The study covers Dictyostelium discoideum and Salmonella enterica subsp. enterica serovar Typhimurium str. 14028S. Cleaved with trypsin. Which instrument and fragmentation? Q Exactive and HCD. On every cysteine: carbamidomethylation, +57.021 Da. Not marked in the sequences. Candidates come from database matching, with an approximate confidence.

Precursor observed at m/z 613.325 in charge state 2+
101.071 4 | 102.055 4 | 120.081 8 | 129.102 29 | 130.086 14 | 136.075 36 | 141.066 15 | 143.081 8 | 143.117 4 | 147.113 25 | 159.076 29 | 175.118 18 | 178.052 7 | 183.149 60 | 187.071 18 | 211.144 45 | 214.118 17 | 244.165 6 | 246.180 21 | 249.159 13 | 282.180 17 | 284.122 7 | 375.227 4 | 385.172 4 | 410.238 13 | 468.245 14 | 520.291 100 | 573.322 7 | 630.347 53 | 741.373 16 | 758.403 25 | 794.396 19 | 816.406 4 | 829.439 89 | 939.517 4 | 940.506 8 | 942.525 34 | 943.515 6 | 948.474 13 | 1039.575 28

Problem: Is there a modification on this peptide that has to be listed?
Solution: The answer is no.

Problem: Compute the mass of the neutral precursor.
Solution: Using (m/z − 1.00728) × 2, the mass is 1224.635 Da.

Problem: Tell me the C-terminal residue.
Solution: Lysine, written K.

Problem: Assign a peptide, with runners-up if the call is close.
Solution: GEPLAQGPTEVK
Conf.: 99%

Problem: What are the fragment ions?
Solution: 101.071 is immonium Q; 102.055 is immonium E; 129.102 is y1-H2O; 130.086 is y1-NH3; 147.113 is y1; 159.076 is a2; 183.149 is PL-CO internal; 187.071 is b2; 211.144 is PL internal; 246.180 is y2; 282.180 is PLA internal; 284.122 is b3; 375.227 is y3; 385.172 is GPTE internal; 410.238 is PLAQ internal; 468.245 is b5; 520.291 is y10 2+; 573.322 is y5; 630.347 is y6; 741.373 is y7-NH3; 758.403 is y7; 829.439 is y8; 942.525 is y9; 1039.575 is y10

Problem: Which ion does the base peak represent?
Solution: Peak at m/z 520.291, assigned y10 2+: the last 10 residues (PLAQGPTEVK), charge 2+.

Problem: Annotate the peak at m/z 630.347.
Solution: You are looking at y6 at m/z 630.347, which corresponds to the last 6 residues (GPTEVK), charge 1+.

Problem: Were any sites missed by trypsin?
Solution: It has none.

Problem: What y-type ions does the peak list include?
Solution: y1, y2, y3, y5, y6, y7, y8, y9 and y10.